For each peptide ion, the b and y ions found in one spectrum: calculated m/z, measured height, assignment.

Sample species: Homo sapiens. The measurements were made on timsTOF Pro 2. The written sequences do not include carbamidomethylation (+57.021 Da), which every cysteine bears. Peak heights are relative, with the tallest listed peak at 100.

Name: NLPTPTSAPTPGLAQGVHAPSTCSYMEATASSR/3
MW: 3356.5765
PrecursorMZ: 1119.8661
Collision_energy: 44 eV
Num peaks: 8
325.187 64 b3
782.404 100 b8
905.976 63 b19²⁺
980.505 94 b10
1055.968 75 y20²⁺
1288.597 65 y25²⁺
1367.632 64 y27²⁺
1466.682 97 y29²⁺

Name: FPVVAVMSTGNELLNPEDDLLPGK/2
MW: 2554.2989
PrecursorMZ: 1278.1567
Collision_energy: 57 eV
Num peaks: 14
245.128 82 b2
301.187 61 y3
414.271 29 y4
443.265 49 b4
514.302 100 b5
527.355 39 y5
613.371 67 b6
642.382 47 y6
744.411 96 b7
757.409 64 y7
831.443 74 b8
886.452 60 y8
983.504 65 y9
1097.547 41 y10

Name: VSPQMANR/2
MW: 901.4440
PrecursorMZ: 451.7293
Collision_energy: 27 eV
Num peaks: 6
360.199 53 y3
491.239 86 y4
619.298 100 y5
716.351 79 y6
728.340 27 b7
803.383 39 y7

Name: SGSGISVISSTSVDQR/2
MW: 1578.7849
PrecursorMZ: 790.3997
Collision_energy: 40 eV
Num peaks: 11
402.198 43 b5
489.230 100 b6
604.305 45 y5
701.383 97 b8
705.353 75 y6
792.385 87 y7
879.417 60 y8
992.501 100 y9
1063.527 47 b12
1091.569 82 y10
1178.601 92 y11

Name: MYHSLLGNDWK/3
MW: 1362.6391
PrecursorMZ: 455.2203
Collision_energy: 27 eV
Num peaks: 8
333.192 98 y2
432.170 59 b3
519.202 61 b4
562.262 100 y4
619.283 64 y5
632.286 99 b5
732.367 77 y6
932.484 46 y8

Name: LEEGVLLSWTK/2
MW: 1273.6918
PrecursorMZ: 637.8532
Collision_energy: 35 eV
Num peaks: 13
243.134 100 b2
429.198 32 b4
434.240 14 y3
521.272 88 y4
528.266 38 b5
634.356 47 y5
641.350 53 b6
747.440 64 y6
754.435 29 b7
846.508 98 y7
903.530 53 y8
1032.572 99 y9
1161.615 38 y10

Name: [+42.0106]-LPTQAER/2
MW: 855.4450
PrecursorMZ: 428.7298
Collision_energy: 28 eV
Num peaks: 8
304.162 64 y2
354.202 71 b3
375.199 46 y3
482.261 100 b4
503.257 49 y4
553.298 89 b5
682.341 57 b6
701.358 22 y6

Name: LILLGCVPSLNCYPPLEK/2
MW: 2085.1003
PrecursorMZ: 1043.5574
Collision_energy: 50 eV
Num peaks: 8
340.259 100 b3
510.365 47 b5
583.345 70 y5
670.396 27 b6
746.408 30 y6
769.464 34 b7
1020.482 54 y8
1317.651 14 y11